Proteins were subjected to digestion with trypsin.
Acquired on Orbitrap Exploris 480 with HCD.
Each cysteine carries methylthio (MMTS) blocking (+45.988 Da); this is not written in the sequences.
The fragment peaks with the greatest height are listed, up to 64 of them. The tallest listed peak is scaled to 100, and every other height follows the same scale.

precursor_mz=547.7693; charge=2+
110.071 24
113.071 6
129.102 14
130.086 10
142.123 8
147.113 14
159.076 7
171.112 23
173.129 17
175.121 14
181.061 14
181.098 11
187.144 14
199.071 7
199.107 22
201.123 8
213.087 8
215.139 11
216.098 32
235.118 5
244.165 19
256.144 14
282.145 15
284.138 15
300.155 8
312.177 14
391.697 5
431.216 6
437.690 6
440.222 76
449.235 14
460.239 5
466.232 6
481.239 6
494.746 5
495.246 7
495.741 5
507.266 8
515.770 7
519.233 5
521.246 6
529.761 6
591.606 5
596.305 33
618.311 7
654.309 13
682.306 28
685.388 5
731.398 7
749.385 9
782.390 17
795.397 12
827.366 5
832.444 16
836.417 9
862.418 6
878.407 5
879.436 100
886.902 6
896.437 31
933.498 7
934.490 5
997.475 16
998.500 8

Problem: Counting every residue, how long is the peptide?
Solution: Peptide length = 8 residues.

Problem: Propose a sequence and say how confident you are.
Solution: SQPWFHHR
Match confidence: 0.99
Alternative assignments: n/a

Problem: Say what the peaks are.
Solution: imm. H at 110.071; y1 at 175.121; b2-NH3 at 199.071; b2 at 216.098; y2 at 312.177; y5^2 at 391.697; y6^2 at 440.222; y3 at 449.235; y7-NH3^2 at 495.741; y4 at 596.305; y5 at 782.390; y6-NH3 at 862.418; y6 at 879.436

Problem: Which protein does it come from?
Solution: Growth factor receptor-bound protein 14 (Grb14, O88900), residues 434 to 441.

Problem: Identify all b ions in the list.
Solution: b2.